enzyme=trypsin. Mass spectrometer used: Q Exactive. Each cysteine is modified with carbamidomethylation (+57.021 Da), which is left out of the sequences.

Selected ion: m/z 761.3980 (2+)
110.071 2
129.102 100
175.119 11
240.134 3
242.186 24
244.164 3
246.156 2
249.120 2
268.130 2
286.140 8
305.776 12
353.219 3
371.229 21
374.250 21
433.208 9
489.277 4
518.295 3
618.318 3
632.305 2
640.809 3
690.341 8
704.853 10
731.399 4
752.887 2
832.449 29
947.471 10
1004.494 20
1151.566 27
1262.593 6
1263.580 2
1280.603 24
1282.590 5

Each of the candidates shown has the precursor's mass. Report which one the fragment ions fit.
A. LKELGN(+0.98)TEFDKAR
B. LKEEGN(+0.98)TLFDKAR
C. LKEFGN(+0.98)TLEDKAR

LKEFGN(+0.98)TLEDKAR, labeled C. How many b and y ions does each candidate match? 10 for A, 10 for B and 17 for C.

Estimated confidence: firm, 99%
Labelled peaks:
- 175.119: y1
- 242.186: b2
- 246.156: y2
- 353.219: b3-H2O
- 371.229: b3
- 374.250: y3
- 489.277: y4
- 518.295: b4
- 618.318: y5
- 640.809: y11²⁺
- 690.341: b6
- 704.853: y12²⁺
- 731.399: y6
- 752.887: precursor-NH3²⁺
- 832.449: y7
- 947.471: y8
- 1004.494: y9
- 1151.566: y10
- 1262.593: y11-H2O
- 1263.580: y11-NH3
- 1280.603: y11